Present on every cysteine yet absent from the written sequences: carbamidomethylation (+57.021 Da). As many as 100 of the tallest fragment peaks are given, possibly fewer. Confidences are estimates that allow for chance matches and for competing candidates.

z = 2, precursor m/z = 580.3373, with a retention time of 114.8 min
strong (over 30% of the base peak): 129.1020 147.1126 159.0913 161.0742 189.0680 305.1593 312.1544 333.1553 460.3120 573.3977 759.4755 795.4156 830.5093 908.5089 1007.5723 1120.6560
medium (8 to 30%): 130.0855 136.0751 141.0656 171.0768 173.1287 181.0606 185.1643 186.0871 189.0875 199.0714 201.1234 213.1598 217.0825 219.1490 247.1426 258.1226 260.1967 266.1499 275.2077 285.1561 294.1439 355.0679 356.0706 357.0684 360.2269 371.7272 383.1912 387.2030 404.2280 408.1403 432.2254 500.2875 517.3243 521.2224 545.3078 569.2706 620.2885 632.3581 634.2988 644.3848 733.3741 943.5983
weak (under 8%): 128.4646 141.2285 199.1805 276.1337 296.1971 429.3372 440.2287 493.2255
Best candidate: ESLAWLSLIK
Conf.: very strong
Formula: C55H90N12O15
Precursor error: -4.1 ppm
Intensity explained: 33%
Neutral mass: 1158.660 Da
Matched peaks:
- y1-H2O, 129.1020
- y1-NH3, 130.0855
- y1, 147.1126
- immonium W, 159.0913
- a2, 189.0875
- b2-H2O, 199.0714
- b2, 217.0825
- y2, 260.1967
- b3-H2O, 312.1544
- y6-NH3++, 371.7272
- b4-H2O, 383.1912
- internal WLS, 387.2030
- y4, 460.3120
- internal WLSL, 500.2875
- b5-H2O, 569.2706
- y5, 573.3977
- y6, 759.4755
- y7, 830.5093
- y8, 943.5983
Likely also present: GMGGAFVLVLYDEIKK (3+, m/z 580.65): b2 189.0680, y2 275.2077, b7 620.2885, y5 632.3581, b8 733.3741, y7 908.5089, y8 1007.5723, y9 1120.6560

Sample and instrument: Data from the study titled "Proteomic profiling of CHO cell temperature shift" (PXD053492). Sample: Cricetulus griseus. Peptides were produced with trypsin as the protease. Spectra from Orbitrap Eclipse, fragmentation method HCD.